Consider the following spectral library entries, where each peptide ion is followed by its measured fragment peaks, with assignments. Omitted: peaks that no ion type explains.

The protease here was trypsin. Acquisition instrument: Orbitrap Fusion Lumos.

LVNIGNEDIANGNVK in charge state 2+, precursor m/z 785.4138
147.112   245 y1
185.164   606 a2
213.159   464 b2
246.181   97 y2
327.202   681 b3
417.243   187 y4
531.287   179 y5
602.325   410 y6
715.406   198 y7
830.431   239 y8
959.464   142 y9
1073.513   166 y10
1113.514   191 y11-NH3
1130.539   1000 y11
1225.600   74 y12-H2O
1243.615   179 y12
1357.663   145 y13
Probability correct: 0.99

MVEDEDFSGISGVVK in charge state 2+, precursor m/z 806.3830
147.113   119 y1
183.113   35 int. IS-H2O
201.123   57 int. IS
203.121   1000 a2
226.119   35 int. SGV-H2O
227.066   64 int. ED-H2O
229.118   57 int. VE
231.116   282 b2
244.130   44 int. SGV
245.077   88 int. ED
246.181   108 y2
344.146   47 int. VED
356.113   44 int. EDE-H2O
360.160   44 b3
374.122   32 int. EDE
402.272   91 y4
475.186   35 b4
489.304   233 y5
602.389   40 y6
659.412   193 y7
746.445   287 y8
893.515   238 y9
1008.541   215 y10
1119.568   36 y11-H2O
1137.581   130 y11
1234.603   36 y12-H2O
1252.614   232 y12
1363.653   102 y13-H2O
1381.660   275 y13
Probability correct: 0.99

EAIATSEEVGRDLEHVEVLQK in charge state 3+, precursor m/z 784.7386
173.092   647 a2
183.076   351 b2-H2O
201.087   1000 b2
257.161   172 y2-H2O
258.145   281 y2-NH3
275.172   199 y2
296.161   390 b3-H2O
314.171   279 b3
388.256   314 y3
487.324   203 y4
616.366   259 y5
715.434   156 y6
852.491   183 y7
924.440   171 b17-H2O^2
933.975   378 y16^2
984.504   523 y17^2
1011.508   275 y18-NH3^2
1020.023   644 y18^2
1020.524   886 y18^2 iso1
Probability correct: 0.99

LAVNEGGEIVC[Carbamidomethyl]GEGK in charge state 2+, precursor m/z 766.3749
129.102   1000 y1-H2O
130.087   169 y1-NH3
147.113   479 y1
157.133   320 a2
185.128   864 b2
186.124   150 y2-H2O
204.135   140 y2
244.093   340 int. EGG
333.178   205 y3
390.206   189 y4
550.229   902 y5
649.297   699 y6
762.386   398 y7
948.452   404 y9
1005.468   883 y10
1134.512   389 y11
1248.552   506 y12
Probability correct: 0.99